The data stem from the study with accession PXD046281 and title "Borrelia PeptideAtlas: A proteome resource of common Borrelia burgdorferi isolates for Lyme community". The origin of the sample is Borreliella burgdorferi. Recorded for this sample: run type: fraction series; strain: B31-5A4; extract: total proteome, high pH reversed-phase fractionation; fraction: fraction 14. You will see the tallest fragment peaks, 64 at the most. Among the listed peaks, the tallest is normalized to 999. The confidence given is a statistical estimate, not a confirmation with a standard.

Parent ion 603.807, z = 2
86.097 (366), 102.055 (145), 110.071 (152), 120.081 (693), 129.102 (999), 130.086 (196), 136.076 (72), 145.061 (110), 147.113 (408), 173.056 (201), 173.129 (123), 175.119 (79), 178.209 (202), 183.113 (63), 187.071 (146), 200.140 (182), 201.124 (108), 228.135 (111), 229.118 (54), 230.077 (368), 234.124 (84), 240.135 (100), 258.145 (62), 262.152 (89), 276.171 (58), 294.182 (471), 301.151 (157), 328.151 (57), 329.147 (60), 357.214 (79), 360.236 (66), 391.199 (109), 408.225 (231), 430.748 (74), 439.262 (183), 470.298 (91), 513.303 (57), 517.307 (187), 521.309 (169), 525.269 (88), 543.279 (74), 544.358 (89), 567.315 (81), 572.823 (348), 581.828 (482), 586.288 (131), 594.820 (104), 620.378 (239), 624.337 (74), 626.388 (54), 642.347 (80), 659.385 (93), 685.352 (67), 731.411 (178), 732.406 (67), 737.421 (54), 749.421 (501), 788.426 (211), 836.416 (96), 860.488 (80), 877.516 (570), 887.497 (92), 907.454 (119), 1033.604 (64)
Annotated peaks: nothing assigned
Sequence: unassigned